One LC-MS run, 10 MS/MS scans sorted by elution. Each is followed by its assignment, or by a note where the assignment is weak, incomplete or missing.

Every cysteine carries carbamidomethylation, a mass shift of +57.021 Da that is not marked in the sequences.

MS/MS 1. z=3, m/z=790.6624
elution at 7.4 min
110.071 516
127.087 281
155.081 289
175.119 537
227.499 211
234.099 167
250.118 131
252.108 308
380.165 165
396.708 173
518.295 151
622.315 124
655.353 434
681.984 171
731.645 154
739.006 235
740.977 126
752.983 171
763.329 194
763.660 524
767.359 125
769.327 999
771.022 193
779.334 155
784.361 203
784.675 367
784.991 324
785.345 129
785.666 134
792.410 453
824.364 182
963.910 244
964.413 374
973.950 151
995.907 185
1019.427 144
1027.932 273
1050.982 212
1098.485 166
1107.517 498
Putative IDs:
* GGHQTM(+15.99)ESCQETGHHHTLER with a sodium ion in place of a proton (+21.982 Da); the site is not settled	tentative
Measured neutral mass: 2368.965 Da
Peak labels: 175.119: y1+; 518.295: y4+; 655.353: y5+; 792.410: y6+; 396.708: y6++; 995.907: y16++; 252.108: b3+; 380.165: b4+; 963.910: y16-CH4SO++; 234.099: b3-H2O+; 769.327: parent-CH4SO+++; 784.991: parent-NH3+++; 110.071: imm H; 964.413: y16-CH4SO++ 13C

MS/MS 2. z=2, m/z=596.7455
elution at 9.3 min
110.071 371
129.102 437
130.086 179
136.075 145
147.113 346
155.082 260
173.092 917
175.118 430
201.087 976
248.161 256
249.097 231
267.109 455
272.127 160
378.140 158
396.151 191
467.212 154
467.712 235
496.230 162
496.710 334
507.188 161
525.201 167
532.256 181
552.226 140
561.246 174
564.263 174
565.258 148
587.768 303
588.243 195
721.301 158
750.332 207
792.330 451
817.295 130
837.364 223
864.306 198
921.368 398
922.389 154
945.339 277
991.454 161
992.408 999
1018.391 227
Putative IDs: no confident match
Measured neutral mass: 1191.476 Da

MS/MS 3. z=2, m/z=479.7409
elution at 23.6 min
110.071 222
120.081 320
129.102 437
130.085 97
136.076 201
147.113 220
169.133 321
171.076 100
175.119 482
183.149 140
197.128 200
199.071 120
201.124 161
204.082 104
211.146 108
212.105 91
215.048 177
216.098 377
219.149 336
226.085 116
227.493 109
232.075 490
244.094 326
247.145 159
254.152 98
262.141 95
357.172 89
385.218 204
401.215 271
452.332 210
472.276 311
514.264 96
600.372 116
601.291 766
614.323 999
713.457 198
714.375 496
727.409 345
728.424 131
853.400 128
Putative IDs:
* ACLPNLDR	tentative
Measured neutral mass: 957.467 Da
Peak labels: 175.119: y1+; 614.323: y5+; 727.409: y6+; 232.075: b2+; 385.218: y3-H2O+; 204.082: a2+

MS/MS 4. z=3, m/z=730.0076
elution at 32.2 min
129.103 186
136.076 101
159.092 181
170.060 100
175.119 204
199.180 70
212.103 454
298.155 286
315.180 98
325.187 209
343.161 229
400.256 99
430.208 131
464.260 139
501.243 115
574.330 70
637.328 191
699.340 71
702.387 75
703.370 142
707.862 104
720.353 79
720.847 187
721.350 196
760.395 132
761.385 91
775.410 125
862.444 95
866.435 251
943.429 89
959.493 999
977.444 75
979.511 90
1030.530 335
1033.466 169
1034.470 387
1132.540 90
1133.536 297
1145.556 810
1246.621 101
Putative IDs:
* SKDSLAQSCSESFSLCPGVK with an M+1 precursor	tentative
Measured neutral mass: 2187.001 Da (M+1 peak)
Peak labels: 400.256: y4+; 760.395: y7+; 977.444: b9+; 129.103: y1-H2O+

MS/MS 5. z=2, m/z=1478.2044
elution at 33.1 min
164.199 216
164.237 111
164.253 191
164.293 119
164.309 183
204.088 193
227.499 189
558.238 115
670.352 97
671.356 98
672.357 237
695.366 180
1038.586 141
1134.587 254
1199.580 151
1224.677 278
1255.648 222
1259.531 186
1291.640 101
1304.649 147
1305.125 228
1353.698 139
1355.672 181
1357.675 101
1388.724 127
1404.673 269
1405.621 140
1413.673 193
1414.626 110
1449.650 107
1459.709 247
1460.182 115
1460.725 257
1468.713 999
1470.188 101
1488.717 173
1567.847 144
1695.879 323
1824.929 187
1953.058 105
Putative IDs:
* EAEDLEGEEKEGATLEGERPLPVEAEK with an M+1 precursor	fairly confident
PTMs: none
Measured neutral mass: 2954.394 Da (M+1 peak)
Residues whose order the peaks leave open: E1-D4, G7-E9, G12-A13, T14-L15, G17-E18, R19-L21, P22-E26
Peak labels: 672.357: y6+; 1038.586: y9+; 1224.677: y11+; 1353.698: y12+; 1567.847: y14+; 1695.879: y16+; 1824.929: y17+; 1953.058: y18+; 1134.587: y21++; 1255.648: y23++; 558.238: b5+; 1259.531: b11+; 1404.673: b26++; 1304.649: y24-NH3++; 1468.713: parent-H2O++

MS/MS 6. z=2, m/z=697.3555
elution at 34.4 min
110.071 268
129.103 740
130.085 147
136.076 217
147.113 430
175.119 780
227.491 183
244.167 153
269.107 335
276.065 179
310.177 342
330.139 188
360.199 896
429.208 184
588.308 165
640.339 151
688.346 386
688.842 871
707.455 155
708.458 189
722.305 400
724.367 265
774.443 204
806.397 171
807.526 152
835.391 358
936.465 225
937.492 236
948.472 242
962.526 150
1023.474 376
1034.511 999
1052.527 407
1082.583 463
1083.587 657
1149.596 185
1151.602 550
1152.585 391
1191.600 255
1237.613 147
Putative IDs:
* NSQVILEIDNAR and a sodium ion in place of a proton (+21.982 Da), position not fixed by the fragments	fairly confident
Measured neutral mass: 1392.696 Da
Peak labels: 175.119: y1+; 360.199: y3+; 588.308: y5+; 640.339: y11++; 330.139: b3+; 429.208: b4+; 806.397: b7+; 1034.511: b9+; 722.305: y6-NH3+; 835.391: y7-NH3+; 948.472: y8-NH3+; 688.346: parent-H2O++; 688.842: parent-NH3++

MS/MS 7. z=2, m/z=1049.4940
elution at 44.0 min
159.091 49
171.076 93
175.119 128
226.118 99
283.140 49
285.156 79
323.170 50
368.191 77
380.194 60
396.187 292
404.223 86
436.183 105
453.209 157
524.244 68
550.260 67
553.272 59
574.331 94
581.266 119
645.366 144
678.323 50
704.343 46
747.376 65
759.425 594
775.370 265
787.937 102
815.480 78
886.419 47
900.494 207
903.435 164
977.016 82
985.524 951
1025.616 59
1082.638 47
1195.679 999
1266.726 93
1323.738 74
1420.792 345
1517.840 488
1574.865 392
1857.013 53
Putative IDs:
* DFTPTDMAEFAARAALSAGR	doubtful
* TCEMGGLLVNTPEEPTLSK plus a sodium ion in place of a proton (+21.982 Da), site not determined	doubtful
More than one peptide fits the precursor and some of the fragments.
Measured neutral mass: 2096.973 Da
Peak labels (top candidate): 175.119: y1+; 574.331: y6+; 645.366: y7+

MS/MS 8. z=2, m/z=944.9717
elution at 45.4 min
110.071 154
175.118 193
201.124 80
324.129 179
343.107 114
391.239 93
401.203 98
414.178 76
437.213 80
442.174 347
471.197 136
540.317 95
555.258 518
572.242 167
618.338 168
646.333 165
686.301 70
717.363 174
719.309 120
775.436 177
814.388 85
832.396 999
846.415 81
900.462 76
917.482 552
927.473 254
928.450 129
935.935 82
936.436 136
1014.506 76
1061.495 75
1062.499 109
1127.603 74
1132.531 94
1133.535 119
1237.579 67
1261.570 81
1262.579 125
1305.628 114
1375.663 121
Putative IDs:
* SIEALLEASQ(+0.98)AQDAQASR	fairly confident
PTMs: deamidation on Q10
Precursor mass error: +6.1 ppm
Measured neutral mass: 1887.929 Da
Residues whose order the peaks leave open: S1-I2, E3-A4, S9-Q10, A11-S17
Peak labels: 175.118: y1+; 846.415: y8+; 1062.499: y10+; 1133.535: y11+; 1262.579: y12+; 1375.663: y13+; 201.124: b2+; 401.203: b4+

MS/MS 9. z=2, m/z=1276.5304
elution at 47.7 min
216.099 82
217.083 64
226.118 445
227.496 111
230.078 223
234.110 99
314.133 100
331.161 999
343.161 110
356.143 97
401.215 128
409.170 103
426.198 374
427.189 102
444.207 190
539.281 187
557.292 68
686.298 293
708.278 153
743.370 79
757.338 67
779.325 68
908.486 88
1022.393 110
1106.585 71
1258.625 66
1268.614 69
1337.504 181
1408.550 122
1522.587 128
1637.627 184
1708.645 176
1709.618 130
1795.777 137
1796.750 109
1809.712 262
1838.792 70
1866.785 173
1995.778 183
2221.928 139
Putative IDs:
* DNLTLWTADNAGEEGGEAPEEPQS with a sodium ion in place of a proton (+21.982 Da); the site is not settled	fairly confident
Measured neutral mass: 2551.046 Da
Peak labels: 234.110: y2+; 331.161: y3+; 708.278: y6+; 779.325: y7+; 1022.393: y10+; 1337.504: y13+; 1408.550: y14+; 1522.587: y15+; 1637.627: y16+; 1708.645: y17+; 1809.712: y18+; 1995.778: y19+; 230.078: b2+; 343.161: b3+; 444.207: b4+; 557.292: b5+; 743.370: b6+; 2221.928: b21+; 216.099: y2-H2O+; 217.083: y2-NH3+; 314.133: y3-NH3+; 426.198: b4-H2O+; 427.189: b4-NH3+; 539.281: b5-H2O+; 226.118: int PQ; 401.215: int TLW

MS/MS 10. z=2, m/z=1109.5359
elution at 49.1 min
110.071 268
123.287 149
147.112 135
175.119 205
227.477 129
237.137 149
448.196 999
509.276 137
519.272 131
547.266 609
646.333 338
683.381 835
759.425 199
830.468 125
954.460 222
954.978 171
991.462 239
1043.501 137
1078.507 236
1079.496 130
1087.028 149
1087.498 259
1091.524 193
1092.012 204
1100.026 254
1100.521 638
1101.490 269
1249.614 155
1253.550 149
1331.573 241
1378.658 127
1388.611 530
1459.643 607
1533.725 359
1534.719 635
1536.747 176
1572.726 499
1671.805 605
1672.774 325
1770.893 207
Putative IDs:
* YFHVVIAGPQDSPFEGGTFK and a sodium ion in place of a proton (+21.982 Da), position not fixed by the fragments	fairly confident
Measured neutral mass: 2217.057 Da
Peak labels: 147.112: y1+; 509.276: y5+; 1331.573: y12+; 1388.611: y13+; 1459.643: y14+; 1572.726: y15+; 1671.805: y16+; 1770.893: y17+; 954.460: y18++; 448.196: b3+; 547.266: b4+; 646.333: b5+; 759.425: b6+; 830.468: b7+; 1249.614: b11+; 519.272: a4+; 1100.521: parent-H2O++; 237.137: int HV; 110.071: imm H

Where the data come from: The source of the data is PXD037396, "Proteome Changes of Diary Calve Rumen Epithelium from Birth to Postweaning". The sample was taken from Bos taurus. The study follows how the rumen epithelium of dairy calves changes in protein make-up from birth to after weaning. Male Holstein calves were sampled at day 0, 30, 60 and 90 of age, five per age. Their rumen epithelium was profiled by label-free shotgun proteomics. Sample details: strain: Holstein; material: rumen epithelium. Cleaved with trypsin. Spectra from Q Exactive HF, fragmentation method HCD.